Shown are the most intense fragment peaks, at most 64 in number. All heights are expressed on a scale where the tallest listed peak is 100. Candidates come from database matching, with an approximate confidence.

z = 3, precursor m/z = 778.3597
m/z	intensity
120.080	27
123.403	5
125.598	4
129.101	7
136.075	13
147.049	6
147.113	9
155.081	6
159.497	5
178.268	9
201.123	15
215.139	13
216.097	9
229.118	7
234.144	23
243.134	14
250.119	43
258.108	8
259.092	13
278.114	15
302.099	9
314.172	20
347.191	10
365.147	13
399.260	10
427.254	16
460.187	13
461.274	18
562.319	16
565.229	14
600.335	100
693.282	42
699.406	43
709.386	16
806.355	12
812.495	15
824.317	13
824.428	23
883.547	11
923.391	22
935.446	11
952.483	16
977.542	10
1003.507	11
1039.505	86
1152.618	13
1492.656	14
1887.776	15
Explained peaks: 147.11 is y_1, 234.14 is y_2, 461.27 is y_4, 562.32 is y_5, 709.39 is y_6, 824.43 is y_7, 952.48 is y_8, 1039.51 is y_9, 278.11 is b_2, 365.15 is b_3, 565.23 is b_5, 693.28 is b_6, 824.32 is b_7, 923.39 is b_8, 129.10 is y_1-H2O, 935.45 is y_8-NH3, 250.12 is a_2, 201.12 is LS internal, 215.14 is EL-CO internal, 216.10 is SQ internal, 229.12 is VE internal, 243.13 is EL internal, 258.11 is EQ internal, 259.09 is EE internal, 460.19 is AEQM internal, 120.08 is immonium F, 136.08 is immonium Y
Match: [Carbamidomethyl]-GYSAEQMVEELSQDFTNISK (medium)

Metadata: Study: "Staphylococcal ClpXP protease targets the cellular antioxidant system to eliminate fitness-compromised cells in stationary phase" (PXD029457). Taxon: Staphylococcus aureus. The enzyme used for digestion was trypsin. Analysis was carried out on Orbitrap Fusion Lumos.